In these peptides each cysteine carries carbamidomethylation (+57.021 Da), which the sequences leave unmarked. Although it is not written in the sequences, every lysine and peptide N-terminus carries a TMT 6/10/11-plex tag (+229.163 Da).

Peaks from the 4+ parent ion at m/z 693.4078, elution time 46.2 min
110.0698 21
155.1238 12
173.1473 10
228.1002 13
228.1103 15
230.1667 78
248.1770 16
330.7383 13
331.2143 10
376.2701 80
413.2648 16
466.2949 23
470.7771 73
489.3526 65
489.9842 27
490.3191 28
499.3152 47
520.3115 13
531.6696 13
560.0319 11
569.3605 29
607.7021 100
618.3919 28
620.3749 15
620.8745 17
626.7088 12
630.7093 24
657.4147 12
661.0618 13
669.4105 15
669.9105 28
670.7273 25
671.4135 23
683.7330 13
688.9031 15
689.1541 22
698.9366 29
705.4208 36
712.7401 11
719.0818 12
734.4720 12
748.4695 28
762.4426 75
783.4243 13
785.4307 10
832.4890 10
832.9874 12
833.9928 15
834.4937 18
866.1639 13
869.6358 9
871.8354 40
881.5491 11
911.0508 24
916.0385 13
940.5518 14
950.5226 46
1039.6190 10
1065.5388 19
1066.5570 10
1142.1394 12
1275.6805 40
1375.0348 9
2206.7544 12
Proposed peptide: TKHDVKVPLDSTGSELK
Probability: 0.99
Molecular formula: C112[13C]16H216N26[15N]4O36
Intensity explained: 63%
Precursor neutral mass: 2769.602 Da
Residues whose order the peaks leave open: K2-H3, S11-T12
Annotation: H immonium at 110.0698, tag ion at 230.1667, b1 at 331.2143, y1 at 376.2701, b3(2+) at 413.2648, b6(3+) at 466.2949, b4(2+) at 470.7771, y2 at 489.3526, b7(3+) at 499.3152, b5(2+) at 520.3115, b8(3+) at 531.6696, b9(3+) at 569.3605, b10(3+) at 607.7021, y3 at 618.3919, parent-H2O(4+) at 688.9031, parent-NH3(4+) at 689.1541, b6(2+) at 698.9366, y4 at 705.4208, b7(2+) at 748.4695, y5 at 762.4426, b10(2+) at 911.0508, y13(2+) at 916.0385, b4 at 940.5518, y7 at 950.5226, b5 at 1039.6190, y8 at 1065.5388, y10 at 1275.6805

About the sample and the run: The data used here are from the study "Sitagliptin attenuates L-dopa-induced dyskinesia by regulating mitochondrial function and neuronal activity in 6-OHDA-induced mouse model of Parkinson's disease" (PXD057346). The sample was prepared from Mus musculus. Experimental condition: run type: fraction series; material: striatum; mixed conditions: vehicle + L-dopa and sitagliptin + L-dopa; fraction: fraction 09. The protease here was trypsin. Which instrument and fragmentation? Orbitrap Exploris 240 and HCD.